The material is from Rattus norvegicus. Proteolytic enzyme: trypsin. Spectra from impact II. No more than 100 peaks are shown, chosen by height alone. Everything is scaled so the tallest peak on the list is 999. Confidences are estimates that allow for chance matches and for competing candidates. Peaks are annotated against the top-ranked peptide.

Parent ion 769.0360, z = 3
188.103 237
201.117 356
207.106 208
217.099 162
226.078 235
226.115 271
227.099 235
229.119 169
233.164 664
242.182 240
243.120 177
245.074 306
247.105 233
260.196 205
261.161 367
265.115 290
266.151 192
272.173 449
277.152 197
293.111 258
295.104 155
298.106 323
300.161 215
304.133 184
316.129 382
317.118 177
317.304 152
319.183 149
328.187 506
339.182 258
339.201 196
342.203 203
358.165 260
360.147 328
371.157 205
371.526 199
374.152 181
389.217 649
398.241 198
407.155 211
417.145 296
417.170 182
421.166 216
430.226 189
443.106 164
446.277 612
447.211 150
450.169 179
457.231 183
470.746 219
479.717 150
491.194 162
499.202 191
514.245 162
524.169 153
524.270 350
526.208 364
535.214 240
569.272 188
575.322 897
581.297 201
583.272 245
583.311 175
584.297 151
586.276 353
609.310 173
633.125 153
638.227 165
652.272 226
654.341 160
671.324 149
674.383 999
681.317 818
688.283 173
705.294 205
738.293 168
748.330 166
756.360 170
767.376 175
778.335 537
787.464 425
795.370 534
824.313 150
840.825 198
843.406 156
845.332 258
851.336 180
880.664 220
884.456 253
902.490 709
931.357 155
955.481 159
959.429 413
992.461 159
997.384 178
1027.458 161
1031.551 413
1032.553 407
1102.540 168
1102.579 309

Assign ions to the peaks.
- y5, 674.38
- y4, 575.32
- b5, 681.32
- y7, 902.49
- a2, 233.16
- b3, 389.22
- y3, 446.28
- b6-17, 778.34
- b6, 795.37
- internal DIV, 328.19
- y6, 787.46
- y8, 1031.55
- y8 M+1, 1032.55
- b2, 261.16
- y9, 1102.58
- internal QYEN, 535.21
- internal YEN, 407.16
- y2, 260.20
- internal IVE, 342.20
- internal EDIV, 457.23
- a6, 767.38

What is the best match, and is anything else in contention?
LFQYENYGSTAEDIVEWLK (0.99)